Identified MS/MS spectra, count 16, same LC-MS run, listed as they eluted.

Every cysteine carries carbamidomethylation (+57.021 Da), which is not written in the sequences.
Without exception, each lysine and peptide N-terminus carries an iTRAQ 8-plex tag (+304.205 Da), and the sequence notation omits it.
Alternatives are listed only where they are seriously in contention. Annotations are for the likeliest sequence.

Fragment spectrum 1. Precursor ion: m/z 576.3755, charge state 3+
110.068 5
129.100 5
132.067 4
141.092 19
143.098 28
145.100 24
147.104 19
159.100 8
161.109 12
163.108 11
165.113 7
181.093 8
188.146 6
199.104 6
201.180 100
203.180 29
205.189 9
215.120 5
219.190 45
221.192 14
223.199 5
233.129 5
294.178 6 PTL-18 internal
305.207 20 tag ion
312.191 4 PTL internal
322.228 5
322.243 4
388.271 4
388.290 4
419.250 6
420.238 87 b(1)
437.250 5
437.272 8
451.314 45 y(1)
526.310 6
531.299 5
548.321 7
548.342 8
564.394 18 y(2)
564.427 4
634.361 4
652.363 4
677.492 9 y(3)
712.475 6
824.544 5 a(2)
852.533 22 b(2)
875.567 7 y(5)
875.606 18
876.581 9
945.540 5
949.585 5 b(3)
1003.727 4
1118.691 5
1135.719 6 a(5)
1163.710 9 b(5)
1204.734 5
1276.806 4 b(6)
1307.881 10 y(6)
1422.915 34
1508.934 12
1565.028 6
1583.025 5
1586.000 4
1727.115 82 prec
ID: DKPTLIK (prob. 0.95)
Error: -4.3 ppm
Bonds covered: 6 of 6
Order not fixed by the main ion series: none

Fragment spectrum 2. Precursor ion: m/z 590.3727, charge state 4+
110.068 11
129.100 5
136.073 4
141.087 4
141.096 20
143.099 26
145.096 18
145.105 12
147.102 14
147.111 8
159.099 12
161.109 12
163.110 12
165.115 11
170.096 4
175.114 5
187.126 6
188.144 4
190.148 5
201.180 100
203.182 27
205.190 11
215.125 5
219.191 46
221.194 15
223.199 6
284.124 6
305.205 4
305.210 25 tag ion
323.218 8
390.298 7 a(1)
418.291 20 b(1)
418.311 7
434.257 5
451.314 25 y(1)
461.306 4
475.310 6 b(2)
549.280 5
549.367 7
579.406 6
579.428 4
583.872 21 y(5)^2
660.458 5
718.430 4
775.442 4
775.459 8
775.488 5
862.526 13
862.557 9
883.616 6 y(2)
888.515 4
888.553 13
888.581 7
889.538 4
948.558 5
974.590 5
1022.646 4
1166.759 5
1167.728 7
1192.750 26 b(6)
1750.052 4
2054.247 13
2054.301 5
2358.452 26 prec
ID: IGGKLDPADKK (prob. 0.90)
Error: -4.2 ppm
Bonds covered: 5 of 10
Order not fixed by the main ion series: G3-D6, P7-D9

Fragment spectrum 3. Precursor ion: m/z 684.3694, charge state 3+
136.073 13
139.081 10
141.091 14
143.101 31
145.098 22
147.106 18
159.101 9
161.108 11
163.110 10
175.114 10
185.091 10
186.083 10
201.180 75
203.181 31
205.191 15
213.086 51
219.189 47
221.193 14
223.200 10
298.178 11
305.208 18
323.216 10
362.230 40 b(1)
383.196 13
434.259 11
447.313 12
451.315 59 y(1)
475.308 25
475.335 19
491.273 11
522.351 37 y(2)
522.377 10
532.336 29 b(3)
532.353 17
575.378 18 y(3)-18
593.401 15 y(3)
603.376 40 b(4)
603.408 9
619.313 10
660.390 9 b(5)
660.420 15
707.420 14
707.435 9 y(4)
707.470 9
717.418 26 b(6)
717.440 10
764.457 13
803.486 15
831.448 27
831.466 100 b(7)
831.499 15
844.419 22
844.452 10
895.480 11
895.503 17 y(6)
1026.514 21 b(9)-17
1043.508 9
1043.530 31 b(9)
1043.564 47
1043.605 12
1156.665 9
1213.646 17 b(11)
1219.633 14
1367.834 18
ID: GLGAGGNPDIGMNAAK (prob. 0.99)
Error: -11.1 ppm
Bonds covered: 13 of 15
Order not fixed by the main ion series: L2-G3, P8-D9

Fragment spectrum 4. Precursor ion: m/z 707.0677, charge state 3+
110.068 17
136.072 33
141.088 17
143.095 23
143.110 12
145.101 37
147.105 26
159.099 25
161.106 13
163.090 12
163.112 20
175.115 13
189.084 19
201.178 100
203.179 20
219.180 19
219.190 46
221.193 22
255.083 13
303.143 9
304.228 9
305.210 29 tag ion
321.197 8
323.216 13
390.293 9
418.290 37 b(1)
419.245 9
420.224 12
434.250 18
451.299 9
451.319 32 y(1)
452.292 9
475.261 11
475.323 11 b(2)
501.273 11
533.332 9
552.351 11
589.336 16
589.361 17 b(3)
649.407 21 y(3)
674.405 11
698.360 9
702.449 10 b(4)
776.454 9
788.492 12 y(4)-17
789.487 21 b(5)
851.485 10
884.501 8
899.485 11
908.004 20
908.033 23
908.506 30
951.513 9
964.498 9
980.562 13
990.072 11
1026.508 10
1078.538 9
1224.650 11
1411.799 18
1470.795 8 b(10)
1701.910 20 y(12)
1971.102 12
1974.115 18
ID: LGNLSFQSYRPTK (prob. 0.99)
Error: -11.0 ppm
Bonds covered: 7 of 12
From protein: Cytochrome f (petA, A0A191UJ85)
Order not fixed by the main ion series: F6-R10, P11-T12

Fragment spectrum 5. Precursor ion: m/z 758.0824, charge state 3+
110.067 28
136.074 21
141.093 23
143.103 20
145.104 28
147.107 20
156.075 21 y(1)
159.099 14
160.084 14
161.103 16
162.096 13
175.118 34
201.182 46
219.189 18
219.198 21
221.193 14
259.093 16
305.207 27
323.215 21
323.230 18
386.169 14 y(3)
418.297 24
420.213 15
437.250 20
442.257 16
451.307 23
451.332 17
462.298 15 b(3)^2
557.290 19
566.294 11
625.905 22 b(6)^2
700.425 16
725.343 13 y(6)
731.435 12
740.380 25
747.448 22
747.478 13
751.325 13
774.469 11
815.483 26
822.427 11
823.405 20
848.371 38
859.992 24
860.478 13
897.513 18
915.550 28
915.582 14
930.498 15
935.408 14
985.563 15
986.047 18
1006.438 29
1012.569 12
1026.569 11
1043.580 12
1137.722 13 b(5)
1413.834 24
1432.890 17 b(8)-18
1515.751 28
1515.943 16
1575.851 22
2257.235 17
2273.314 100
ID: KGELTIISPPLEETH (prob. 0.90)
Error: -30.0 ppm
Bonds covered: 6 of 14
Order not fixed by the main ion series: K1-E3, L4-T5, I7-P9, P10-E12, E13-T14

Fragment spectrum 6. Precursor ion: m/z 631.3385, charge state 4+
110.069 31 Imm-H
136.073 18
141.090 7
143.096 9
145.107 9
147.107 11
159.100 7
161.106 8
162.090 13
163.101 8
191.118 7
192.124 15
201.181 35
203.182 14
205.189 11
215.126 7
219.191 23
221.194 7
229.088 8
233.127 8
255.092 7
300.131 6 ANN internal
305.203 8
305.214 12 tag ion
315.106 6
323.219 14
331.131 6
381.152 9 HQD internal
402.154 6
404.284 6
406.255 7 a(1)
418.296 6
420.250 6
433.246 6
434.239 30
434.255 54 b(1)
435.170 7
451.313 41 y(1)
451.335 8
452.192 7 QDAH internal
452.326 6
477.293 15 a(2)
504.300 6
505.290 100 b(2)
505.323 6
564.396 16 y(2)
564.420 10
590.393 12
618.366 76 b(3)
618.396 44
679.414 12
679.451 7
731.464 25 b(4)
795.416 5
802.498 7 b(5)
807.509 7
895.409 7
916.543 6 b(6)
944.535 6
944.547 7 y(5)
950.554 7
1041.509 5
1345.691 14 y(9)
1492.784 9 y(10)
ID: EALLANNFSQDAHQDIK (prob. 0.99)
Error: -5.4 ppm
Bonds covered: 11 of 16
Order not fixed by the main ion series: S9-A12, H13-D15

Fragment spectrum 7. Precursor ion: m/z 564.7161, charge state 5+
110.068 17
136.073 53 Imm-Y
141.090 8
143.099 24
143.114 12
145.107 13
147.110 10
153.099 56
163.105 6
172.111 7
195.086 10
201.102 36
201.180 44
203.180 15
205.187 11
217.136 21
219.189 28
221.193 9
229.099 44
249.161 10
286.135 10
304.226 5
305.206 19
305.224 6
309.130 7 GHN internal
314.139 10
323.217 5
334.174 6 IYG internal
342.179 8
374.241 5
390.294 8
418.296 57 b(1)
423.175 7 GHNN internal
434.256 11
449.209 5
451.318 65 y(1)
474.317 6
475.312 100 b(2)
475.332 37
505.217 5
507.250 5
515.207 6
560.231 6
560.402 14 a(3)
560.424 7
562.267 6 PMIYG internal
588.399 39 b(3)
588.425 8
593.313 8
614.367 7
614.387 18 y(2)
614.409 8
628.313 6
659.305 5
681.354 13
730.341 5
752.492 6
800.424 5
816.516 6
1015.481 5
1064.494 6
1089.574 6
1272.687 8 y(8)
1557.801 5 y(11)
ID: LGIPMIYGIDAVHGHNNVYK (prob. 0.90)
Error: +1.0 ppm
Bonds covered: 7 of 19
Order not fixed by the main ion series: P4-I9, D10-V12, H13-V18

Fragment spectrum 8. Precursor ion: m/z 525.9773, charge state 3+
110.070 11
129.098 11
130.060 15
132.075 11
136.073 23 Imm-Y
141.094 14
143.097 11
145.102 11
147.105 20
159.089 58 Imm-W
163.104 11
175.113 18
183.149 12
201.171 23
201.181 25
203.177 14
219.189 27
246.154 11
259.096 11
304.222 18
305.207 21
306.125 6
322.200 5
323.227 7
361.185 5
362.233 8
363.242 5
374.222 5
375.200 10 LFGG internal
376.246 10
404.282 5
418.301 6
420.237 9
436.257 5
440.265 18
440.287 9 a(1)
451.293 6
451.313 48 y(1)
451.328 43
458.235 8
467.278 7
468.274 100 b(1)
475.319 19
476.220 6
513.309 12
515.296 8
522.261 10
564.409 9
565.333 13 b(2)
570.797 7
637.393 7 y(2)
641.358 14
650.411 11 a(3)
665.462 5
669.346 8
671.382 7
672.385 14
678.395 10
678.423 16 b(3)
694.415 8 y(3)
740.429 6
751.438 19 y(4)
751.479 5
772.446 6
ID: YPLFGGWK (prob. 0.99)
Error: +1.9 ppm
Bonds covered: 7 of 7
Order not fixed by the main ion series: none

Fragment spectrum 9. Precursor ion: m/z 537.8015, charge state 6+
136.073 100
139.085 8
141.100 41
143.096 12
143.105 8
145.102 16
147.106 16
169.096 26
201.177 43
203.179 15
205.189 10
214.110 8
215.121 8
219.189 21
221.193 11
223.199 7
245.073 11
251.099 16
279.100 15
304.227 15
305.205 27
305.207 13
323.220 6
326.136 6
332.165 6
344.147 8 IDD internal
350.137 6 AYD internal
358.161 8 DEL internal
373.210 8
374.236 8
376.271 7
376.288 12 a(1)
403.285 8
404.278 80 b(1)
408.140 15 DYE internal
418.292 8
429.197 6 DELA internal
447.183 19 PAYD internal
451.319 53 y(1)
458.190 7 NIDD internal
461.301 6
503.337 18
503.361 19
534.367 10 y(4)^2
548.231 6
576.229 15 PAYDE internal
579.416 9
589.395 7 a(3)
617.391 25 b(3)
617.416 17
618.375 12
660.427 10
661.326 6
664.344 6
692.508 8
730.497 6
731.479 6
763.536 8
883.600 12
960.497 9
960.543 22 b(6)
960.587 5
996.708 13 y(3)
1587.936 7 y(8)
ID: VVNIDDYEDVPAYDELALKK (prob. 0.90)
Error: +0.6 ppm
Bonds covered: 7 of 19
From protein: Cysteine proteinase (Ahy_A06g030910, A0A445CXS3)
Order not fixed by the main ion series: V2-N3, I4-D6, Y7-A12, Y13-L16, L18-K19

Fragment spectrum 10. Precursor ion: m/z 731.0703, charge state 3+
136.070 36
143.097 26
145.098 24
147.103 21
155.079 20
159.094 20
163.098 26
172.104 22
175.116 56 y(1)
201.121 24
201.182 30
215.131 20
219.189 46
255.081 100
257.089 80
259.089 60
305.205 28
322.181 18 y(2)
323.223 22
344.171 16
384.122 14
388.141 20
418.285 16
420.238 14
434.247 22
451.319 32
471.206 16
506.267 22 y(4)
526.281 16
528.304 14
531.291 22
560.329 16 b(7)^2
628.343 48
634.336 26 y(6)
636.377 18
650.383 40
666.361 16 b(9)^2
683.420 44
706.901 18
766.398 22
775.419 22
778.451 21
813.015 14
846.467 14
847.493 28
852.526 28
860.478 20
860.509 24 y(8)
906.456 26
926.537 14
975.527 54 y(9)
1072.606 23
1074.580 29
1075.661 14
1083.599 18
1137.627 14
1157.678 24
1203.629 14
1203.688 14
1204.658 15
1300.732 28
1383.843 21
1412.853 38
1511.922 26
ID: SRPVVEFPDLLGAPSFR (prob. 0.90)
Error: -9.7 ppm
Bonds covered: 7 of 16
From protein: Glycosyltransferase (Ahy_B03g068286, A0A445A982)
Order not fixed by the main ion series: S1-F7, G12-A13, P14-S15

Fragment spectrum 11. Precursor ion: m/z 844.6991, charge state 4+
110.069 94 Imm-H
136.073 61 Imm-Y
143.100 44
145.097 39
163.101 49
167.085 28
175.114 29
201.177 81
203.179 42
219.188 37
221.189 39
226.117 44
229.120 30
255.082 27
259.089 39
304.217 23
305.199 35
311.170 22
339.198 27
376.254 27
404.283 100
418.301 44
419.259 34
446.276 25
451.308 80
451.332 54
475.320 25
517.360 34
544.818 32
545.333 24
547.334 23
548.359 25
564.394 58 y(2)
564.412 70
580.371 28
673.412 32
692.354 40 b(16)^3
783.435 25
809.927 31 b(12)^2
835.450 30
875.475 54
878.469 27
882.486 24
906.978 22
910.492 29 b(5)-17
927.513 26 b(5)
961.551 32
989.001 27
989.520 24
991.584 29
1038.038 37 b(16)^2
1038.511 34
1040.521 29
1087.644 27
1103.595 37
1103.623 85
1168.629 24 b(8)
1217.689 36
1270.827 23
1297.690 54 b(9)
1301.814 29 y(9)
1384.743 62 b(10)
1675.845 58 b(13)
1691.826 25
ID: GRDFFIAGESYAGHYVPQLSQAILK (prob. 0.90)
Error: -16.7 ppm
Bonds covered: 8 of 24
Order not fixed by the main ion series: G1-F5, I6-G8, Y11-A12, H14-V16, P17-I23, L24-K25

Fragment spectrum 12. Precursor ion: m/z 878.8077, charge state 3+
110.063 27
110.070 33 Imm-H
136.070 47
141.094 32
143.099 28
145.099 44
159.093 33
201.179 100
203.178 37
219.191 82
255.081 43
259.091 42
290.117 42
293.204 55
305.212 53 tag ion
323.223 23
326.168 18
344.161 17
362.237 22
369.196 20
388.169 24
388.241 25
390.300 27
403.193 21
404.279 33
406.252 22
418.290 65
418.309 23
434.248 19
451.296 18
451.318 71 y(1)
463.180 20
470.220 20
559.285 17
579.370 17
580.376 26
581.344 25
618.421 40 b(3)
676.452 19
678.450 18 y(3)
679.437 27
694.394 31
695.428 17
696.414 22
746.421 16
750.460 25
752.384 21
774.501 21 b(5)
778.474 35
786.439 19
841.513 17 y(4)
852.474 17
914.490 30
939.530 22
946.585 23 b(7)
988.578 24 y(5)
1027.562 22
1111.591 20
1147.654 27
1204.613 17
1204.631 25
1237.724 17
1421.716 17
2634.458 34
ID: TLVGVATFDSTIHFYNLK (prob. 0.90)
Error: -25.3 ppm
Bonds covered: 7 of 17
Order not fixed by the main ion series: T1-V3, G4-V5, A6-T7, F8-H13, N16-L17

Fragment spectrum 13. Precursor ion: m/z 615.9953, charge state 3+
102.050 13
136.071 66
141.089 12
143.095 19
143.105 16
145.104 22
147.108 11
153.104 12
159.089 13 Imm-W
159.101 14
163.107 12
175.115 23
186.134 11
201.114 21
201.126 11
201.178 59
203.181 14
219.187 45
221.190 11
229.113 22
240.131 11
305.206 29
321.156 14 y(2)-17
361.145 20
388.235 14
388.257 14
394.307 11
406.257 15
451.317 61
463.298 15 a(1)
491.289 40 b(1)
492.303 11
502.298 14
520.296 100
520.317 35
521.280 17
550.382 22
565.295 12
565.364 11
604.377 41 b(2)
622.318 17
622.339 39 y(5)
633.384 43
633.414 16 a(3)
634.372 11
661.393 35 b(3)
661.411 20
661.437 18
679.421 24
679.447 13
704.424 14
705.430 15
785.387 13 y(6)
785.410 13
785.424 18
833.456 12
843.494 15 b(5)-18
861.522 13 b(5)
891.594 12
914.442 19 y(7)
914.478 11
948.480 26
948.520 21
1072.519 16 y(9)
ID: WLGLSAEYGNLYR (prob. 0.99)
Error: -4.7 ppm
Bonds covered: 8 of 12
Order not fixed by the main ion series: G9-R13

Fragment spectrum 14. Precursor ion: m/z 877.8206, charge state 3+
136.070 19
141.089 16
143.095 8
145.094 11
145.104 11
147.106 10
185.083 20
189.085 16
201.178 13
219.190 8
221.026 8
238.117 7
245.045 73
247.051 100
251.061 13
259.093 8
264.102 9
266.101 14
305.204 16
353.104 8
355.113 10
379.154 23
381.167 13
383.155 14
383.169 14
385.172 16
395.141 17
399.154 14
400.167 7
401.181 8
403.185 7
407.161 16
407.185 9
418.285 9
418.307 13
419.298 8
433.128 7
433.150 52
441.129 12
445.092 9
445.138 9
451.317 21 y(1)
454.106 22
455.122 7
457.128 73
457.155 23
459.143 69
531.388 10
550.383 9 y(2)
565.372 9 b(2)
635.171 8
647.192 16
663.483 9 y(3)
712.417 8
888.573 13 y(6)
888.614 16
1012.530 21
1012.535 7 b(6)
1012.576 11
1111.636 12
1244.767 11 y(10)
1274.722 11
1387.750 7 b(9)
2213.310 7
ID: IFFANDVYLPSATPGALVK (prob. 0.90)
Error: -20.3 ppm
Bonds covered: 7 of 18
Order not fixed by the main ion series: I1-F2, F3-D6, V7-L9, P10-T13, P14-A16

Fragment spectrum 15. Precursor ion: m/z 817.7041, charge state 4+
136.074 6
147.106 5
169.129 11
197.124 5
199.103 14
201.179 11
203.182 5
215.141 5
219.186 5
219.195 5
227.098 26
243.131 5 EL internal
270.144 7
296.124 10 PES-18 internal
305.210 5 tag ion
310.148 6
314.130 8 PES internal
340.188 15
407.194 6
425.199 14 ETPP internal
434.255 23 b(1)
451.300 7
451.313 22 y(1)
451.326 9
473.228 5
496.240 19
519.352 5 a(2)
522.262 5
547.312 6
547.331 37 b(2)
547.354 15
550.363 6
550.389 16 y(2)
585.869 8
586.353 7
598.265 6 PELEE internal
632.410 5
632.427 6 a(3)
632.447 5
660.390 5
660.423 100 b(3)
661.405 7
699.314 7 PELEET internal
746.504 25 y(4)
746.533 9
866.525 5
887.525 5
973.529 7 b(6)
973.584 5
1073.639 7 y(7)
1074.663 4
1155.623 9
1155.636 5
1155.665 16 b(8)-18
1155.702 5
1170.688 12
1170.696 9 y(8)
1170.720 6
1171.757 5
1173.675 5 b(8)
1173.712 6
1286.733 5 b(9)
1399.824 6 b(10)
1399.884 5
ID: ELIPESVTIIPELEETPPTEPVVK (prob. 0.90)
Error: -15.0 ppm
Bonds covered: 12 of 23
Order not fixed by the main ion series: P4-S6, V7-T8, P11-T16, P18-E20, P21-V22

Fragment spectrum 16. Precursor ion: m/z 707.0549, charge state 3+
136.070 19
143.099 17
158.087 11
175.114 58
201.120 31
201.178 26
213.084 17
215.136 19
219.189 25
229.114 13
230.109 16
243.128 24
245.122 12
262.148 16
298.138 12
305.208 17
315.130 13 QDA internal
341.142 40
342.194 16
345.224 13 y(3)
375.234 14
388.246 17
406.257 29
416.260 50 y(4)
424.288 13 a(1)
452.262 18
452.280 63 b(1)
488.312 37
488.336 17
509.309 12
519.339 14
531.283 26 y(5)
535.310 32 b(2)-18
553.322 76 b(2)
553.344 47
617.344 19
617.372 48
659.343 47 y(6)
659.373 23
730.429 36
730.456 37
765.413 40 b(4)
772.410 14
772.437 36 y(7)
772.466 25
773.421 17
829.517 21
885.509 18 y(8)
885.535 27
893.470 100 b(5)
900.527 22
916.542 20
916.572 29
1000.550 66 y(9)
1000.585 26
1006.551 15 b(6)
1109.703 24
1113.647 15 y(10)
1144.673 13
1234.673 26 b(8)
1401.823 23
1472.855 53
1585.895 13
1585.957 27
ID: FTPDQLLDILQDAAVR (prob. 0.99)
Error: -9.4 ppm
Bonds covered: 12 of 15
Order not fixed by the main ion series: P3-D4, A14-R16
Looks chimeric with: TITGKYEALVDISVIEILSR, 4+, precursor 707.91. Ions: 375.234 (y(3)), 829.517 (y(7)), 916.542 (y(8)), 1401.823 (b(7)), 1472.855 (b(8))

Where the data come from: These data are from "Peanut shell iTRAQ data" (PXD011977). Sample origin: Arachis hypogaea. iTRAQ-labelled peptides pooled, fractionated by high-pH (pH 9.8) reversed-phase HPLC on a Prominence system, fractions analysed on a TripleTOF 5600. Sample details: run type: fraction series; material: shell; extract: high-pH reversed-phase peptide fraction; itraq channels: mixed treatment conditions. The digest was prepared with trypsin. Spectrometer: TripleTOF 5600.